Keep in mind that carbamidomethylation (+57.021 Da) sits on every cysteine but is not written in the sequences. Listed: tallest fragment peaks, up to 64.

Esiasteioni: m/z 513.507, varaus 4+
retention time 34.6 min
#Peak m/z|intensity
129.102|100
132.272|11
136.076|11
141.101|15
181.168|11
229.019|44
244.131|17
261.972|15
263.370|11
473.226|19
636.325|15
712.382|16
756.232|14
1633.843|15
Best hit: KKDDESNLVEEKSNM[+15.9949]IR [0.60] / anything else [0.40]
Labelled peaks:
y5: 636.33
b2^2: 129.10
b4^2: 244.13

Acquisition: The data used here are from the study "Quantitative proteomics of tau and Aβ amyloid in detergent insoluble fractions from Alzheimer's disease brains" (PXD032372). The sample was prepared from Homo sapiens. Recorded for this sample: material: frontal cortex; clinical group: Alzheimer's disease. The digestion used Lys-N. Instrument: Orbitrap Eclipse; fragmentation: HCD.